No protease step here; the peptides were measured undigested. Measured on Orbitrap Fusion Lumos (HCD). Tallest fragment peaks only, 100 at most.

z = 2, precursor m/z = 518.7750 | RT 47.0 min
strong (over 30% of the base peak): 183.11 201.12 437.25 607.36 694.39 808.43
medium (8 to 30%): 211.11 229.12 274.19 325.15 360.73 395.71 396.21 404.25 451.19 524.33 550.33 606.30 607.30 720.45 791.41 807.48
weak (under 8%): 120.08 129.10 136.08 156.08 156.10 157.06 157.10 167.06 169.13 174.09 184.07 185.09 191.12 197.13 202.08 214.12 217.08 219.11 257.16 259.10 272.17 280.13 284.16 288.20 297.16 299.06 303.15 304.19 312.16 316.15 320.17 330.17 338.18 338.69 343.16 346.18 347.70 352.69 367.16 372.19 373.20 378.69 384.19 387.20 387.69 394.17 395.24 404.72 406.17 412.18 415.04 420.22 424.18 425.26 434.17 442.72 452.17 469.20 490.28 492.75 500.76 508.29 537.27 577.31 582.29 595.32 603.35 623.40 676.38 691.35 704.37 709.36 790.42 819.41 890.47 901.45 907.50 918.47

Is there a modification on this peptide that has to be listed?
No reportable modification.

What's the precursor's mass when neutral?
By the relation M = (m/z − 1.00728) × 2, M is 1035.535 Da.

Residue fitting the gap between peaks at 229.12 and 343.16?
Difference 114.04, in line with asparagine (N) (residue mass 114.04).

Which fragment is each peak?
274.19 [y_2], 437.25 [y_3], 550.33 [y_4], 607.36 [y_5], 694.39 [y_6], 347.70 [y_6^2], 808.43 [y_7], 404.72 [y_7^2], 907.50 [y_8], 229.12 [b_2], 343.16 [b_3], 257.16 [y_2-17], 420.22 [y_3-17], 676.38 [y_6-18], 338.69 [y_6-18^2], 790.42 [y_7-18], 791.41 [y_7-17], 395.71 [y_7-18^2], 396.21 [y_7-17^2], 890.47 [y_8-17], 211.11 [b_2-18], 325.15 [b_3-18], 412.18 [b_4-18], 469.20 [b_5-18], 582.29 [b_6-18], 901.45 [b_8-18], 201.12 [a_2], 174.09 [int(NS-28)], 184.07 [int(NS-18)], 202.08 [int(NS)], 214.12 [int(VN)], 259.10 [int(NSG)], 320.17 [int(YR)], 372.19 [int(NSGI)], 490.28 [int(GIYR)], 136.08 [Y immonium]

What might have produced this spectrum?
EVNSGIYRV
Posterior probability: 0.99
Runners-up: none in contention
Apparently also in the isolation window: DISPVVHRI, charge 2, m/z 518.30; its peaks: 288.20 [y_2], 316.15 [b_3], 425.26 [y_3], 524.33 [y_4], 623.40 [y_5], 720.45 [y_6], 807.48 [y_7]